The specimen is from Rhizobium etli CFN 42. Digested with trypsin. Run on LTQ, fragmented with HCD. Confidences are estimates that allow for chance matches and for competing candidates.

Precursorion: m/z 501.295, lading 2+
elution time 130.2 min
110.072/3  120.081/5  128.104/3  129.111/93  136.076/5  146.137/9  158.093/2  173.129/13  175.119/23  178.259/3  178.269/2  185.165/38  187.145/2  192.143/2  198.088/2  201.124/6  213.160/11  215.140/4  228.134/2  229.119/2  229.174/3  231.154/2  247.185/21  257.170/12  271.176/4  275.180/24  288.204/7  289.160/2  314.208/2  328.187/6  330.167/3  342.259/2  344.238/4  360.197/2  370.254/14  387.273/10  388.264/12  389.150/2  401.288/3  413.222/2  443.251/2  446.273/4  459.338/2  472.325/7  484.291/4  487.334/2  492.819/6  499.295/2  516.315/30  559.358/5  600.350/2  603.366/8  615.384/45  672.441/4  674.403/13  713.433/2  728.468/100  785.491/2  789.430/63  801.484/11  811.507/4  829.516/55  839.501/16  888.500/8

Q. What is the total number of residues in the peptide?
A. Residues: 9.

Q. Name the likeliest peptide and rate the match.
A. LVDAMAILR, secure, 99%

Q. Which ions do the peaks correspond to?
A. 158.093: y1-NH3, 175.119: y1, 185.165: a2, 213.160: b2, 271.176: y2-NH3, 288.204: y2, 328.187: b3, 389.150: internal DAMA, 401.288: y3, 472.325: y4, 603.366: y5, 674.403: y6, 789.430: y7, 888.500: y8

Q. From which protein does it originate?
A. Aspartate ammonia-lyase (ansB, Q2K0Z1), residues 166 to 174.